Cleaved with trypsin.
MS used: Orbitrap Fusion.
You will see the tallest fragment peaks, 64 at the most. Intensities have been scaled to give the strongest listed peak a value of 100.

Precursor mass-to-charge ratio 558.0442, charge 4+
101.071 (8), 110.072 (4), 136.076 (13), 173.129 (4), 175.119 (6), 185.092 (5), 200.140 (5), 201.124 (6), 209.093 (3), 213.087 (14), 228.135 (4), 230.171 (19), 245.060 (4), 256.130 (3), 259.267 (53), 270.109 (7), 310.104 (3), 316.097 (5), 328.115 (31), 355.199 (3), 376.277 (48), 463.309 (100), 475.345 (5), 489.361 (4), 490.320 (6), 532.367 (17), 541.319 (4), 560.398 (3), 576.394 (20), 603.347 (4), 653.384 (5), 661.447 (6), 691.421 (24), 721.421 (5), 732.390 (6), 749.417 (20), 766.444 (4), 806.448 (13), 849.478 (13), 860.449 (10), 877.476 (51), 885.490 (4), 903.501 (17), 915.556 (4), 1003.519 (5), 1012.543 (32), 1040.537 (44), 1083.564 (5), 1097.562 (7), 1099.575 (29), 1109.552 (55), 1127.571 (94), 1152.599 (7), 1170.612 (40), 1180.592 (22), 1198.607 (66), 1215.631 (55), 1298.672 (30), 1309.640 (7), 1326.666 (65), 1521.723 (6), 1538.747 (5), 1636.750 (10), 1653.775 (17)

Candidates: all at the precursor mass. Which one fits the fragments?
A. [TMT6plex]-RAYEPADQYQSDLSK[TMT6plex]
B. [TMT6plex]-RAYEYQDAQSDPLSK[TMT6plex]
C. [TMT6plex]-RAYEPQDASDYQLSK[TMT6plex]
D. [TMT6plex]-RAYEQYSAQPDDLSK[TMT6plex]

D; [TMT6plex]-RAYEQYSAQPDDLSK[TMT6plex].

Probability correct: 0.99
Fragment assignments:
Imm-Q 101.07
Imm-Y 136.08
LS-CO internal 173.13
PD-CO internal 185.09
LS internal 201.12
PD internal 213.09
cleaved tag 230.17
PDD internal 328.12
y1+ 376.28
y2+ 463.31
y3+ 576.39
b3-NH3+ 603.35
y4+ 691.42
a4+ 721.42
b4-NH3+ 732.39
b4+ 749.42
y5+ 806.45
a5+ 849.48
b5-NH3+ 860.45
b5+ 877.48
y6-H2O+ 885.49
y6+ 903.50
a6+ 1012.54
b6+ 1040.54
a7+ 1099.58
b7-H2O+ 1109.55
b7+ 1127.57
a8+ 1170.61
b8-H2O+ 1180.59
b8+ 1198.61
a9+ 1298.67
b9-NH3+ 1309.64
b9+ 1326.67
b11-NH3+ 1521.72
b11+ 1538.75
b12-NH3+ 1636.75
b12+ 1653.78